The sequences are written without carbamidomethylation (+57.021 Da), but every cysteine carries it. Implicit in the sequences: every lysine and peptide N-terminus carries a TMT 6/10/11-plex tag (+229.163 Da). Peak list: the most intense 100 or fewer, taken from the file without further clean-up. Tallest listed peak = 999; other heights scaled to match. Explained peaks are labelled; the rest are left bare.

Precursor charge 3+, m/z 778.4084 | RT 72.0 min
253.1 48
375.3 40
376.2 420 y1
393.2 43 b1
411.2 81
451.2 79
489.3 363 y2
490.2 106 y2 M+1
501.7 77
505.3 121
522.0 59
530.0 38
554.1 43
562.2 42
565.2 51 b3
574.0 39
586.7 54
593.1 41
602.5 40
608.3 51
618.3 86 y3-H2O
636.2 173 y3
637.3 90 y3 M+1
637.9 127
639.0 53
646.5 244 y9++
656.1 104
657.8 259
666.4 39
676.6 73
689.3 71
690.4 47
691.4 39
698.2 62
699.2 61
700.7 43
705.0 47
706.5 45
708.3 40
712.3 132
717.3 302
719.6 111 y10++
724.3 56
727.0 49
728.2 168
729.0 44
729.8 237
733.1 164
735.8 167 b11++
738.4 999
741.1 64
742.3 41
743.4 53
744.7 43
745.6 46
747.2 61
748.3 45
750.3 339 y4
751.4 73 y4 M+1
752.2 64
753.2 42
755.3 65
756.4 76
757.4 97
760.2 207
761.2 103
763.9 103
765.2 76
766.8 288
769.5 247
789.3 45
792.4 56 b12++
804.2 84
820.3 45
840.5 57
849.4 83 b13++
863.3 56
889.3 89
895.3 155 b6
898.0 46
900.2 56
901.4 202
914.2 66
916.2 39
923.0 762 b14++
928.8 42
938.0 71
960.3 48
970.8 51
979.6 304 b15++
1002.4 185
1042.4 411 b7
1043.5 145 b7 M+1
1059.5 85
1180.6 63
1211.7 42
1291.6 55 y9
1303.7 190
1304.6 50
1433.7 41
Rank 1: YATSNEFPDDTLNFIK - 99%
Mods: only the fixed ones
Calculated monoisotopic mass: 2332.1993 Da
Intensity explained: 36%
Source protein: Semaphorin-6A (SEMA6A, Q9H2E6)
Protein positions: 378-393
Organism: Homo sapiens
Order taken from the database: A2-T3, S4-E6, P8-T11

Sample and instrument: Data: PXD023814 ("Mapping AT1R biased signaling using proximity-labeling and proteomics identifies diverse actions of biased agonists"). Source organism: Homo sapiens. Sample details: material: cells (streptavidin-enriched proximity-labeled proteins); genotype: doxycycline-inducible AT1R-APEX overexpression; extract: biotin-streptavidin enrichment; method: TMT multiplexed labeling, Orbitrap. Protease: trypsin. Frag. method: CID. Fragments were measured at unit resolution, so match them within 0.5 m/z.